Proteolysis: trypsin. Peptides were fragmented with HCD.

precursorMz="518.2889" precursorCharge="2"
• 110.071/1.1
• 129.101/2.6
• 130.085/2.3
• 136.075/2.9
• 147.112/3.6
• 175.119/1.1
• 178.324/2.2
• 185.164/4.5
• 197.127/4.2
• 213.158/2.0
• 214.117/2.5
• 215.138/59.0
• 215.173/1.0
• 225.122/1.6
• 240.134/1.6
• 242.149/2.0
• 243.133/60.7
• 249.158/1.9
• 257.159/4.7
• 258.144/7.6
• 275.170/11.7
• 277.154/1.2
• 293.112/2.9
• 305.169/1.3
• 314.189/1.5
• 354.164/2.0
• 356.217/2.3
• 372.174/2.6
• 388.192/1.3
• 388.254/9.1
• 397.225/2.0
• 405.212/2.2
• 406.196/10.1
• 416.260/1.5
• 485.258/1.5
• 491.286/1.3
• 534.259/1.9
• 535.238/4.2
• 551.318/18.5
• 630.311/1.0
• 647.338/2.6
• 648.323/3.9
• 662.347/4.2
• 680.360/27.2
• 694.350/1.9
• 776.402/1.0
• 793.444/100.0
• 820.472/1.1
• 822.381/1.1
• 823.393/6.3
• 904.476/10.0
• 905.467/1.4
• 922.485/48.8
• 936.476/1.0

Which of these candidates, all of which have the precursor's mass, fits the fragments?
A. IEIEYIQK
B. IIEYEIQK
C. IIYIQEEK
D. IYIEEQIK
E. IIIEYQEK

Candidate A: IEIEYIQK.

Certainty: near certain, 99%
Peak identities: y1 147.112 | y2 275.170 | y3 388.254 | y4 551.318 | y5 680.360 | y6 793.444 | y6²⁺ 397.225 | y7 922.485 | b2 243.133 | b3 356.217 | b4 485.258 | b5 648.323 | y1-H2O 129.101 | y1-NH3 130.085 | y2-H2O 257.159 | y2-NH3 258.144 | y5-H2O 662.347 | y7-H2O 904.476 | y7-NH3 905.467 | b2-H2O 225.122 | b5-H2O 630.311 | a2 215.138 | IQ internal 242.149 | YI-CO internal 249.158 | YI internal 277.154 | EY internal 293.112 | EIE-H2O internal 354.164 | EIE internal 372.174 | YIQ internal 405.212 | IEY internal 406.196 | EIEY internal 535.238 | imm. Y 136.075